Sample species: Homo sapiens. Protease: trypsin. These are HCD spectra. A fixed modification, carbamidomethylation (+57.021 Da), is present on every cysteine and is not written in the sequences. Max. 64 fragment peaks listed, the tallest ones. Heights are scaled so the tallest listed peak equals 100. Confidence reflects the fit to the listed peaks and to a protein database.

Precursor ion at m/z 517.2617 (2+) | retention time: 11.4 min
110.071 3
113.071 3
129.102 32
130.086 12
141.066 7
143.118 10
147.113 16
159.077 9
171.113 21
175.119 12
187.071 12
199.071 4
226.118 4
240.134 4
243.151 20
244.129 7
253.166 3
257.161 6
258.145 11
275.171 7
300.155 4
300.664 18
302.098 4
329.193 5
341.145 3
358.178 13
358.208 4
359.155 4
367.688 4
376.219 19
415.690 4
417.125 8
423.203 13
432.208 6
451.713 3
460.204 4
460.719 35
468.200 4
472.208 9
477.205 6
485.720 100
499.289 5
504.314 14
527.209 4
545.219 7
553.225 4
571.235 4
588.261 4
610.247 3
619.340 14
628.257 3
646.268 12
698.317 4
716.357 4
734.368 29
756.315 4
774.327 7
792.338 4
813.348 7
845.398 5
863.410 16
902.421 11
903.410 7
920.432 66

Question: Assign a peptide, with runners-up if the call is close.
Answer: LGEDDKTQK
Confidence in the match: very strong

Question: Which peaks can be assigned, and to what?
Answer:
129.10 → y1-H2O
130.09 → y1-NH3
143.12 → a2
147.11 → y1
159.08 → GE-CO internal
171.11 → b2
187.07 → GE internal
244.13 → DK internal
257.16 → y2-H2O
258.15 → y2-NH3
275.17 → y2
300.16 → b3
302.10 → GED internal
358.21 → y3-H2O
359.16 → DDK internal
367.69 → y6 2+
376.22 → y3
417.13 → GEDD internal
423.20 → y7-H2O 2+
432.21 → y7 2+
451.71 → y8-H2O 2+
460.20 → DDKT internal
460.72 → y8 2+
504.31 → y4
619.34 → y5
716.36 → y6-H2O
734.37 → y6
845.40 → y7-H2O
863.41 → y7
902.42 → y8-H2O
903.41 → y8-NH3
920.43 → y8

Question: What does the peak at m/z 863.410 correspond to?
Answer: The identity of the m/z 863.410 peak is y7: the last 7 residues (EDDKTQK), charge 1+.

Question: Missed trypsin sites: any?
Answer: Cleavage did not occur after K6; the total is 1.

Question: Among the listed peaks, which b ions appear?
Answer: b2 and b3.